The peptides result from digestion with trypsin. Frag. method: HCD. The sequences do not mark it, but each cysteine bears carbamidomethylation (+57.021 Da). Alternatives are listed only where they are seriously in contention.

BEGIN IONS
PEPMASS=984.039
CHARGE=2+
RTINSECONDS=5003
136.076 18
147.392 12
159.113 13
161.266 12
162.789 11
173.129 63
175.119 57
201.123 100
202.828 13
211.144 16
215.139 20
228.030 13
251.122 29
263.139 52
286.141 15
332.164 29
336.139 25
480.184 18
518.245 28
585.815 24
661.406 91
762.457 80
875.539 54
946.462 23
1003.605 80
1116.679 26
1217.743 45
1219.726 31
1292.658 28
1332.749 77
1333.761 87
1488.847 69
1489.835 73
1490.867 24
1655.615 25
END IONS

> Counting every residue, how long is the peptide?
It has 17 residues.

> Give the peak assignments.
| m/z | ion |
|---|---|
| 175.119 | y1 |
| 661.406 | y5 |
| 762.457 | y6 |
| 875.539 | y7 |
| 1003.605 | y8 |
| 1116.679 | y9 |
| 1217.743 | y10 |
| 1332.749 | y11 |
| 1488.847 | y13 |
| 201.123 | b2 |
| 332.164 | b3 |
| 518.245 | b5-H2O |
| 946.462 | b9-H2O |
| 173.129 | a2 |
| 211.144 | internal PL |
| 215.139 | internal TL |
| 336.139 | internal MFG |
| 136.076 | Y immonium |
| 1333.761 | y11 M+1 |

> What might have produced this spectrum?
  TVMFGVDTLQLTPLLYR	near certain, 99%

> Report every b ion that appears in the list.
b2 and b3.

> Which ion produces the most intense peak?
m/z 201.123 is due to b2, that is, the first 2 residues (TV), charge 1+.

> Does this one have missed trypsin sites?
None present.

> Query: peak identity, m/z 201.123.
m/z 201.123, ion b2, the first 2 residues (TV), charge 1+.